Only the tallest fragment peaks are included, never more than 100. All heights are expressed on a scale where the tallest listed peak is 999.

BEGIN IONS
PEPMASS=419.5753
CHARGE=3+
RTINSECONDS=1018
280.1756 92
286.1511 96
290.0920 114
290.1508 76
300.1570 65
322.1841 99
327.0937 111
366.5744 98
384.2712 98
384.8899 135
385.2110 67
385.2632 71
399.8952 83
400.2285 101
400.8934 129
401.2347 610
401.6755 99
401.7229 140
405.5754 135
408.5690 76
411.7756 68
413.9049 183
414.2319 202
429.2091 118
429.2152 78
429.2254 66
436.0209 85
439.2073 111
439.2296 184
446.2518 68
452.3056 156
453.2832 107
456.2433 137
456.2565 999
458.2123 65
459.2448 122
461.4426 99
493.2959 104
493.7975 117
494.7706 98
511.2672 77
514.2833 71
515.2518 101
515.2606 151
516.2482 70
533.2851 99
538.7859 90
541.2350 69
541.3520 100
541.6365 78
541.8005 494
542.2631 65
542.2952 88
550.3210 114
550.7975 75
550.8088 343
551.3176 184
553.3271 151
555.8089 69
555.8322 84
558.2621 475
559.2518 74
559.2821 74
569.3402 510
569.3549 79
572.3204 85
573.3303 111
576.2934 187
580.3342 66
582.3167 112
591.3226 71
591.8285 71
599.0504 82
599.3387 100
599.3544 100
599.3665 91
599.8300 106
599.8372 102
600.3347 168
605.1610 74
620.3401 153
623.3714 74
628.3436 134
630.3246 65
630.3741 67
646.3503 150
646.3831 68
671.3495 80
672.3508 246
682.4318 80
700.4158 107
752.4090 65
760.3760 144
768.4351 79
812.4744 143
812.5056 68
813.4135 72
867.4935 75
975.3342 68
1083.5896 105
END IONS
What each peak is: y2 = 290.1508 | y3 = 446.2518 | y6²⁺ = 401.2347 | y9²⁺ = 550.8088 | b4 = 456.2565 | b5 = 569.3402 | b6 = 682.4318 | b9²⁺ = 541.8005 | y3-NH3 = 429.2254 | y4-NH3 = 558.2621 | y5-NH3 = 671.3495 | y9-NH3 = 1083.5896 | y9-NH3²⁺ = 542.2952 | b4-NH3 = 439.2296 | b9-NH3²⁺ = 533.2851 | a5 = 541.3520 | precursor-NH3³⁺ = 413.9049 | int LAD = 300.1570
Putative peptide: RLADLIERDR
Assignment confidence: 0.99
PTMs: none | Elemental formula: C52H93N19O17 | Theoretical neutral mass: 1255.6997 Da | Explained intensity: 36% | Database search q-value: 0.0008 | Source protein: Aldehyde dehydrogenase, mitochondrial (Aldh2, P47738) | Protein's organism: Mus musculus | Precursor neutral mass: 1255.704 Da

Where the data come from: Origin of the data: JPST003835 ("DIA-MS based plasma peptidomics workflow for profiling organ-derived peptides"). The sample was taken from Mus musculus. Sample conditions: material: liver; extract: endogenous peptide extract. The peptides under study were measured in the absence of a protease digestion step. Instrument of acquisition: timsTOF HT.